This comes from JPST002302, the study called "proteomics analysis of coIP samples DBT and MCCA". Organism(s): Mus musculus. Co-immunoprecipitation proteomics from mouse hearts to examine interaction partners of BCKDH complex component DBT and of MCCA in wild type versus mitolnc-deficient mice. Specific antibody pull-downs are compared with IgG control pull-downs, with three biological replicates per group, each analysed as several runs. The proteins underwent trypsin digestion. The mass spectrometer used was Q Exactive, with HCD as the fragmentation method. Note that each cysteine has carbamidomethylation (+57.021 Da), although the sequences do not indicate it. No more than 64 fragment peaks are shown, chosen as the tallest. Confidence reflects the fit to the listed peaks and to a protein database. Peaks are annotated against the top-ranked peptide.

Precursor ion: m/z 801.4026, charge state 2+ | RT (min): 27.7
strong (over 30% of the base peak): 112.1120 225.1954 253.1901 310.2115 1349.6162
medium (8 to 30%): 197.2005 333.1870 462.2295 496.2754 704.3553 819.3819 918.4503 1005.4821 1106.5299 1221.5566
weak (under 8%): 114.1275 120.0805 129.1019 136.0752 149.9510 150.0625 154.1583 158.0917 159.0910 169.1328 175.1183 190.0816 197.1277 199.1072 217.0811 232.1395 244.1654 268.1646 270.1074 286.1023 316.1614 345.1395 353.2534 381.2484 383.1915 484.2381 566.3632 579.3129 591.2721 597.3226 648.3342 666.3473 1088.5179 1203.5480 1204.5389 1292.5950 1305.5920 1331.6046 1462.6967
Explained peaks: y1 +R (175.1183), y2 +G (232.1395), y3 +T (333.1870), y4 +E (462.2295), y5 +E (591.2721), y6 +L (704.3553), y7 +D (819.3819), y8 +V (918.4503), y9 +S (1005.4821), y10 +T (1106.5299), y11 +D (1221.5566), y12 +A (1292.5950), y13 +G (1349.6162), y14 +L (1462.6967), b2 +(+26.02)-IL (253.1901), b3 +G (310.2115), b4 +A (381.2484), b5 +D (496.2754), b6 +T (597.3226), y1-NH3 (158.0917), y3-NH3 (316.1614), y10-H2O (1088.5179), y11-H2O (1203.5480), y11-NH3 (1204.5389), y13-H2O (1331.6046), b6-H2O (579.3129), b7-H2O (666.3473), a1 (112.1120), a2 (225.1954), a4 (353.2534), int(DT) (217.0811), int(GADT) (345.1395)
Possible identities:
  (+26.02)-ILGADTSVDLEETGR | favoured
Observed mass: 1600.791 Da